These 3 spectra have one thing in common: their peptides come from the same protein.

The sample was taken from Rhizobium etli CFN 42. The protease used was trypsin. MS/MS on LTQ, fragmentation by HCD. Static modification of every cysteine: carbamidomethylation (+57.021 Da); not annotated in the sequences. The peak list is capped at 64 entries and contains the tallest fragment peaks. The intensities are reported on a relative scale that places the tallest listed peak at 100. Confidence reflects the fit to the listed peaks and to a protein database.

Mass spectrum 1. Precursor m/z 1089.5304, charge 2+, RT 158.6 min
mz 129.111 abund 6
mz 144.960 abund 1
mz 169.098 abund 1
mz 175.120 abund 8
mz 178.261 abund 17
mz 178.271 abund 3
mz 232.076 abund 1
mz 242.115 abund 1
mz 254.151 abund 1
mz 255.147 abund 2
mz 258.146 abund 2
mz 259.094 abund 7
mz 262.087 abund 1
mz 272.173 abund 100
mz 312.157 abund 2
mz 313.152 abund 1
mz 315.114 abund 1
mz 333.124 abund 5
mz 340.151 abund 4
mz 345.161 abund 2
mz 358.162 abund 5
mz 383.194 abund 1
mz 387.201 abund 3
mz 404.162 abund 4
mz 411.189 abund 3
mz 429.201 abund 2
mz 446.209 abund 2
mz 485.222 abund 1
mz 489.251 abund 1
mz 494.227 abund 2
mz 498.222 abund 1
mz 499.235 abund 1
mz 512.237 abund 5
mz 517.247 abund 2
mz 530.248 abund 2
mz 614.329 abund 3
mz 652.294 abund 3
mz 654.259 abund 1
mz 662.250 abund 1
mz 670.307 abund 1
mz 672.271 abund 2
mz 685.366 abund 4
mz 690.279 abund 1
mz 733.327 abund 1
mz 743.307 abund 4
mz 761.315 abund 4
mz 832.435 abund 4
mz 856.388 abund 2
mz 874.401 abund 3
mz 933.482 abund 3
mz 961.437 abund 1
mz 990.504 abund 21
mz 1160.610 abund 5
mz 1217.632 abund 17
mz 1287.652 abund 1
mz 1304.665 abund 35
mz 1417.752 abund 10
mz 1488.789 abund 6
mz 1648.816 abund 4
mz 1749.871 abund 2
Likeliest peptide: EEVATCAISGAVGTFANIDPR (near certain)
Annotation: y1 175.120 | internal CA 232.076 | y2-NH3 255.147 | internal ISG 258.146 | b2 259.094 | internal TC 262.087 | y2 272.173 | internal ATC-H2O 315.114 | internal ATC 333.124 | b3-H2O 340.151 | internal CAI 345.161 | b3 358.162 | y3 387.201 | internal ATCA 404.162 | b4-H2O 411.189 | b4 429.201 | internal TCAI 446.209 | b5-H2O 512.237 | b5 530.248 | y5 614.329 | b6-H2O 672.271 | y6 685.366 | b6 690.279 | b7-H2O 743.307 | b7 761.315 | y7 832.435 | b8-H2O 856.388 | b8 874.401 | y8 933.482 | b9 961.437 | y9 990.504 | y11 1160.610 | y12 1217.632 | y13 1304.665 | y14 1417.752 | y15 1488.789 | y16 1648.816 | y17 1749.871

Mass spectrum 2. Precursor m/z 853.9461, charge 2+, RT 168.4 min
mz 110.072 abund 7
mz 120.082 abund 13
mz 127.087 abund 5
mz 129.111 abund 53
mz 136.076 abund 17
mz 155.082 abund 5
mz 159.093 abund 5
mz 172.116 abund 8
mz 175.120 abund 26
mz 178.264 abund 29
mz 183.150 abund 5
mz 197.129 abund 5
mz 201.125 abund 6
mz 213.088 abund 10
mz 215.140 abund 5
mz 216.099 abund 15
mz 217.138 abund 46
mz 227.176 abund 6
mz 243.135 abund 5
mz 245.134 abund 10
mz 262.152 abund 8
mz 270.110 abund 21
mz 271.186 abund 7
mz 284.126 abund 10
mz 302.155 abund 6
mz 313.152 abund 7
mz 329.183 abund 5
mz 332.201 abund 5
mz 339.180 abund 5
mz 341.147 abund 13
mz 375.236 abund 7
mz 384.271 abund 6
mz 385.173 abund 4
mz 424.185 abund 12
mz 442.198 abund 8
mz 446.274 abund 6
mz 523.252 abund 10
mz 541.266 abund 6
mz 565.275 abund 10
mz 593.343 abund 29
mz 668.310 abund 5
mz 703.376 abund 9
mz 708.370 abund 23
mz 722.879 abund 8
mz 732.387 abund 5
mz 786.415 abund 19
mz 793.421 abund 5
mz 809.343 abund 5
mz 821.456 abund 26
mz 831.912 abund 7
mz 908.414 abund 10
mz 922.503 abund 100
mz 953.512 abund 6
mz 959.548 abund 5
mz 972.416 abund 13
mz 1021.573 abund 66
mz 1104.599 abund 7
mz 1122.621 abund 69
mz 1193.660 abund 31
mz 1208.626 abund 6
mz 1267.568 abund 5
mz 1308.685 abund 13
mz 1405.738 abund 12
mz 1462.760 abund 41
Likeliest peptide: MIGPDATVTLDFALSR (near certain)
Annotation: imm F 120.082 | internal GP-CO 127.087 | internal GP 155.082 | y1 175.120 | internal TL-H2O 197.129 | internal TV 201.125 | internal PD 213.088 | internal TL 215.140 | a2 217.138 | b2 245.134 | y2 262.152 | internal GPD 270.110 | internal PDA 284.126 | b3 302.155 | internal FAL 332.201 | internal GPDA 341.147 | y3 375.236 | internal PDAT 385.173 | y4 446.274 | y5 593.343 | b7-H2O 668.310 | y13++ 703.376 | y6 708.370 | y14-H2O++ 722.879 | y7 821.456 | y8 922.503 | y9 1021.573 | y10 1122.621 | y11 1193.660 | y12 1308.685 | y13 1405.738 | y14 1462.760

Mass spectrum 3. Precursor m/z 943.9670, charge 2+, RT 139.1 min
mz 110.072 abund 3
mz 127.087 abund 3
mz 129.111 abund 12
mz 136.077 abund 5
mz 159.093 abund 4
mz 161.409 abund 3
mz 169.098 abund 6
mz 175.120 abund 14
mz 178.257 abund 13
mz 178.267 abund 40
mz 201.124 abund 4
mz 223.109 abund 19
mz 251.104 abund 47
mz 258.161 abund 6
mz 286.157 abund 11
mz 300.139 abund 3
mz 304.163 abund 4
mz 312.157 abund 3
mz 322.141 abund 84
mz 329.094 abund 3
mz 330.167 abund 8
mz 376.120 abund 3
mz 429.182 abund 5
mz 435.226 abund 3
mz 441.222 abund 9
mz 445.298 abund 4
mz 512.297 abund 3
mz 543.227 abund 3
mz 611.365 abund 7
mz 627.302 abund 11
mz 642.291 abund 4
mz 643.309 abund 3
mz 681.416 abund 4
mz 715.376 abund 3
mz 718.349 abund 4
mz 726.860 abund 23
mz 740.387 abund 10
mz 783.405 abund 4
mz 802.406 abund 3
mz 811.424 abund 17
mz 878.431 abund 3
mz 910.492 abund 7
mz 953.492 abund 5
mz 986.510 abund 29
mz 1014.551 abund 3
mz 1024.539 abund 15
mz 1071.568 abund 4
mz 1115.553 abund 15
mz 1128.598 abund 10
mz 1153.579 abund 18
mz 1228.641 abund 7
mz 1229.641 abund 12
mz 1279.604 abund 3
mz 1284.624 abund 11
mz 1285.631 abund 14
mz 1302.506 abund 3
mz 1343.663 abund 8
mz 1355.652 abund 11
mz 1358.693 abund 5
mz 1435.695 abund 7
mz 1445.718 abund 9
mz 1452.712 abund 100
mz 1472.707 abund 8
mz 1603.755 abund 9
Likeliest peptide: SYALPAMENVALWHER (near certain)
Annotation: imm H 110.072 | imm Y 136.077 | imm W 159.093 | internal PA 169.098 | y1 175.120 | a2 223.109 | b2 251.104 | internal PAM 300.139 | y2 304.163 | b3 322.141 | internal PAME 429.182 | b4 435.226 | y3 441.222 | internal PAMEN 543.227 | y4 627.302 | internal PAMENV 642.291 | y12-NH3++ 718.349 | y12++ 726.860 | y5 740.387 | y13++ 783.405 | y6 811.424 | y7 910.492 | y8 1024.539 | y9 1153.579 | y10 1284.624 | y10 isotope 1285.631 | y11 1355.652 | y12-NH3 1435.695 | y12 1452.712

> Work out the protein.
Adenylosuccinate lyase (purB, Q2K7Y3).

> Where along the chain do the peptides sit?
EEVATCAISGAVGTFANIDPR (176-196), SYALPAMENVALWHER (289-304), MIGPDATVTLDFALSR (314-329).

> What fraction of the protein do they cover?
12% of the sequence (53 out of 435 residues).